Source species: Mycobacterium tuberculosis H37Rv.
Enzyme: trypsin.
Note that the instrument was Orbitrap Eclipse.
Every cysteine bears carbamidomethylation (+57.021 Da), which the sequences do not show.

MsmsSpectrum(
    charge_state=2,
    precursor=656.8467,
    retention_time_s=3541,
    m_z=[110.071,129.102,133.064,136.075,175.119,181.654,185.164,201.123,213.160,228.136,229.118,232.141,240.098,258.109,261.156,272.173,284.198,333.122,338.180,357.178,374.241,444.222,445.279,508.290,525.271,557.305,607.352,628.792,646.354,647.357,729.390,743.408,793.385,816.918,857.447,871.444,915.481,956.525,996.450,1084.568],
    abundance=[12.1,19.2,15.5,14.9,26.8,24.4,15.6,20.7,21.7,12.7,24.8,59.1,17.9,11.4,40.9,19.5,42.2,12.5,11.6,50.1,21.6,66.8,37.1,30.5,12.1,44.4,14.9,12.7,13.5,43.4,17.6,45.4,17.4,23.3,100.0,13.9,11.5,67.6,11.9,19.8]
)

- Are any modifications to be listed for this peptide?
  Negative.

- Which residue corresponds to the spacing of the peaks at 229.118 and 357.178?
  Taking the difference yields 128.060, in agreement with glutamine (Q), residue mass 128.059.

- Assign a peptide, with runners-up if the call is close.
  VEQVNSVLPDGR, very strong, 99%

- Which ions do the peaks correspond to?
  175.119 → y1
185.164 → VL-CO internal
201.123 → a2
213.160 → VL internal
228.136 → QV internal
229.118 → b2
232.141 → y2
240.098 → EQ-H2O internal
258.109 → EQ internal
357.178 → b3
444.222 → y4
557.305 → y5
743.408 → y7
857.447 → y8
956.525 → y9
1084.568 → y10

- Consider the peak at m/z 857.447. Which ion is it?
  The ion y8 gives the peak at m/z 857.447; it corresponds to the last 8 residues (NSVLPDGR), charge 1+.

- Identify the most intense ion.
  For m/z 857.447, the assignment is y8: the last 8 residues (NSVLPDGR), charge 1+.